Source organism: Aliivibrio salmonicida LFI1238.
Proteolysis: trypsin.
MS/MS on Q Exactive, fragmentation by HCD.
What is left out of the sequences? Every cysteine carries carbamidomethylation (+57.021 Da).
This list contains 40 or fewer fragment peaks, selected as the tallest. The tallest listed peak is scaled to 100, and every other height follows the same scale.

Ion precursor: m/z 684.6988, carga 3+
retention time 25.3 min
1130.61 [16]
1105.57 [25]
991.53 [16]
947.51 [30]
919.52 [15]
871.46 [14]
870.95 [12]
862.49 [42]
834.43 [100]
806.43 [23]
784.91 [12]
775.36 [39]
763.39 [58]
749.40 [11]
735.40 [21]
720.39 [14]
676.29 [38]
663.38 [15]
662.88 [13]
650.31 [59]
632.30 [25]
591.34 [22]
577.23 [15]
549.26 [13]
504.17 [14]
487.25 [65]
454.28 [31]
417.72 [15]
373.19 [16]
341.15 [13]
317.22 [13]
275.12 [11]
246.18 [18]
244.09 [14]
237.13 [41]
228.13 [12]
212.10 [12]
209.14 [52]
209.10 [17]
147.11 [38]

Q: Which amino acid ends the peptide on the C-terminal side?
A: It is lysine (K).

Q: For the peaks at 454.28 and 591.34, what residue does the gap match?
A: The two peaks differ by 137.06; this matches histidine (H), residue mass 137.06.

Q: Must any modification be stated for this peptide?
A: No, none to report.

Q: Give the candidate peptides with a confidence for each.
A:
- RNMFTIALNEGTLHHAVK, 99%

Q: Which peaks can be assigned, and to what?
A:
y1: 147.11
int(HA): 209.10
int(LN): 228.13
int(NE): 244.09
y2: 246.18
int(HH): 275.12
y3: 317.22
b6-H2O++: 373.19
b7++: 417.72
y4: 454.28
b4: 549.26
y5: 591.34
b5-H2O: 632.30
b5: 650.31
a6: 735.40
b6: 763.39
a7: 806.43
b7: 834.43
y8: 862.49
a8: 919.52
b8: 947.51
y9: 991.53
y10: 1105.57

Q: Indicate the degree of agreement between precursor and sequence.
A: The calculated value is m/z 684.6984, and the resulting error is +0.5 ppm.